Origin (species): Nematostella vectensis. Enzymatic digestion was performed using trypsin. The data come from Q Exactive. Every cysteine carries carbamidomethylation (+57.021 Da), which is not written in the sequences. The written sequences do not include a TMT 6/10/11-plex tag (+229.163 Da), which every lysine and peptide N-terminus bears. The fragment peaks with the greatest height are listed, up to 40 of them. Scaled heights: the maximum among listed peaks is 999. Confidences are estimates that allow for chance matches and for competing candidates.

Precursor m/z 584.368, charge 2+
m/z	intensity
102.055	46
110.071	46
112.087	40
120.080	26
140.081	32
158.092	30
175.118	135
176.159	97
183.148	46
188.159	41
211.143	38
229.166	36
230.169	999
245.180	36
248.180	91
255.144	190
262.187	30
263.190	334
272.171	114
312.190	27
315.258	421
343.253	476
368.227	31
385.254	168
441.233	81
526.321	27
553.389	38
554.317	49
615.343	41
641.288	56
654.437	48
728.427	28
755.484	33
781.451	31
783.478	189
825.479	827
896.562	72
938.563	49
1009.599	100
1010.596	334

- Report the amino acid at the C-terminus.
  R, arginine.

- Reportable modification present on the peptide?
  The answer is no.

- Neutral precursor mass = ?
  In daltons, 1166.721, from (m/z − 1.00728) × 2.

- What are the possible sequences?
  IPLTELPR (very strong)

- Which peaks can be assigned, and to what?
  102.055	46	Imm-E
110.071	46	n/a
112.087	40	Imm-R-NH3
120.080	26	n/a
140.081	32	n/a
158.092	30	y1-NH3
175.118	135	y1
176.159	97	n/a
183.148	46	internal PL-CO
188.159	41	n/a
211.143	38	internal PL
229.166	36	n/a
230.169	999	cleaved tag
245.180	36	n/a
248.180	91	n/a
255.144	190	y2-NH3
262.187	30	n/a
263.190	334	n/a
272.171	114	y2
312.190	27	internal PLT
315.258	421	a1
343.253	476	b1
368.227	31	y3-NH3
385.254	168	y3
441.233	81	internal PLTE
526.321	27	n/a
553.389	38	b3
554.317	49	internal PLTEL
615.343	41	y5
641.288	56	n/a
654.437	48	b4
728.427	28	y6
755.484	33	a5
781.451	31	n/a
783.478	189	b5
825.479	827	y7
896.562	72	b6
938.563	49	n/a
1009.599	100	n/a
1010.596	334	n/a

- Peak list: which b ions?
  b1, b3, b4, b5 and b6.

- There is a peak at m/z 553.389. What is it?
  Identity of m/z 553.389: b3 - the first 3 residues (IPL), charge 1+.